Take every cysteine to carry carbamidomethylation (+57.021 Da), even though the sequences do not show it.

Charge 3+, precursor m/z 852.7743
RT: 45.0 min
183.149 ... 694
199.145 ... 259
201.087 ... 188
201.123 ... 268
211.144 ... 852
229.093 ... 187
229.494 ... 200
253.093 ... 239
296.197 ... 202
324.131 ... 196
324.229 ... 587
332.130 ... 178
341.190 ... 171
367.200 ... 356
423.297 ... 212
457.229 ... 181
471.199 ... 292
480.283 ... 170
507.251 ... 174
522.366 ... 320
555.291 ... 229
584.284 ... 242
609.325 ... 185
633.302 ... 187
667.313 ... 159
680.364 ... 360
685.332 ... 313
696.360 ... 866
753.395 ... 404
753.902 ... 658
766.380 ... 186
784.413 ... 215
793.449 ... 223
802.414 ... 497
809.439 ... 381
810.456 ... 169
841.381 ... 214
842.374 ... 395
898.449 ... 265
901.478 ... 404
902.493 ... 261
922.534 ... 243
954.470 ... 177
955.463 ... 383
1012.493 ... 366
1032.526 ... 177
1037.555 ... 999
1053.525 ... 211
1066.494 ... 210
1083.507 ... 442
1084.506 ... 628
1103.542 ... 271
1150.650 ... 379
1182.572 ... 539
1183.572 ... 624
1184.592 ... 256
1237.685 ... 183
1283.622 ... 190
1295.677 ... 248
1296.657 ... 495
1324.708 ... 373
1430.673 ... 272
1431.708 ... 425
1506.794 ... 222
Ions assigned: int. MAE at 332.130, y3 at 367.200, y4 at 480.283, y5 at 609.325, b6-H2O at 685.332, y6 at 696.360, y14-H2O(2+) at 753.902, b7-H2O at 784.413, b7 at 802.414, y7 at 809.439, b8 at 901.478, y8 at 922.534, b9 at 1032.526, y9 at 1037.555, y10 at 1150.650, y11 at 1237.685, y12 at 1324.708, y14-H2O at 1506.794
Putative peptide: LKENMSVVMAESSIDLLSELGYK (confidence 0.99)
Formula: C111H186N26O38S2 | Calculated monoisotopic mass: 2555.2863 Da | Precursor mass error: +5.8 ppm

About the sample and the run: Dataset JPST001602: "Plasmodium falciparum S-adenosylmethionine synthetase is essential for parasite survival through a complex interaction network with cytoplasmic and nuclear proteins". Conditions of this sample: organism: Plasmodium falciparum; strain: NF54; extract: streptavidin pull-down of biotinylated proteins; method: nanoLC-MS/MS Orbitrap Exploris 480 DDA positive mode. The peptides come from proteins digested with trypsin. Tandem mass spectra were obtained by HCD.